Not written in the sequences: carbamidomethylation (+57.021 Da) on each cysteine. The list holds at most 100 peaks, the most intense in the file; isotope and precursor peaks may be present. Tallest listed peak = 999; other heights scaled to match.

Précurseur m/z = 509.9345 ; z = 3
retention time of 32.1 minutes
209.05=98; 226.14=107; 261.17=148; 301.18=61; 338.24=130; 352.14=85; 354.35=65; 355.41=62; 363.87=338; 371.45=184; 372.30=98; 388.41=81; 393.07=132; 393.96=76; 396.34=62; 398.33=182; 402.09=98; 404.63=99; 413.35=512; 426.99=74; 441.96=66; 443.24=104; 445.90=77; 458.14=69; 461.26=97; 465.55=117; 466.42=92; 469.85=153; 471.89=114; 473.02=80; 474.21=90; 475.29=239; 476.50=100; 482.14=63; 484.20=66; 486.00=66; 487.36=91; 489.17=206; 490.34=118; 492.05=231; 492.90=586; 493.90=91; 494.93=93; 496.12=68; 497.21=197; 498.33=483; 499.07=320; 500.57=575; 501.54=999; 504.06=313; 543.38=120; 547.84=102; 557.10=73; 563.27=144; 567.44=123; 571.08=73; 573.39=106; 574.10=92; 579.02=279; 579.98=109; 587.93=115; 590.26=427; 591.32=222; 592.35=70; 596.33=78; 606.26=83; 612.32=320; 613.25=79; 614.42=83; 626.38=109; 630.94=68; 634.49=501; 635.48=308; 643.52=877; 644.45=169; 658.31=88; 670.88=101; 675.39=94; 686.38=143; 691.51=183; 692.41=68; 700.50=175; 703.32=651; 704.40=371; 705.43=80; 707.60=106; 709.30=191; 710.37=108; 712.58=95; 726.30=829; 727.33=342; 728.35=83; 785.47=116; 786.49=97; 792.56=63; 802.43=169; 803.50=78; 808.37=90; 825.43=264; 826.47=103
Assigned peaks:
261.17 → y2
352.14 → b6(2+)
363.87 → y6(2+)
413.35 → y7(2+)
443.24 → b4
469.85 → y8(2+)
497.21 → y4
504.06 → precursor-18(3+)
543.38 → y9(2+)
579.02 → y10(2+)
590.26 → b5
591.32 → b5+i
612.32 → y5
613.25 → y5+i
634.49 → b11(2+)
643.52 → y11(2+)
691.51 → b12(2+)
703.32 → b6
704.40 → b6+i
707.60 → y12(2+)
726.30 → y6
727.33 → y6+i
802.43 → b7
803.50 → b7+i
825.43 → y7
826.47 → y7+i
Candidate peptides:
1. NKEAFIVNDVHNK (0.99)
Modified residues: none
Molecular formula: C67H106N20O21
Error: -1.6 ppm
Share of listed intensity explained: 43%
Backbone bonds with an ion: 11 of 12
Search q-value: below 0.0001
Stretches of unproven order: V10-H11

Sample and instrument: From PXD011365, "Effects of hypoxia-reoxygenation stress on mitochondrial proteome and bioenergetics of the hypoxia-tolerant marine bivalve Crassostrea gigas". Species: Magallana gigas. The proteins underwent trypsin digestion. MS2 fragmentation method: CID. Low-resolution MS/MS; allow 0.5 m/z on fragment masses.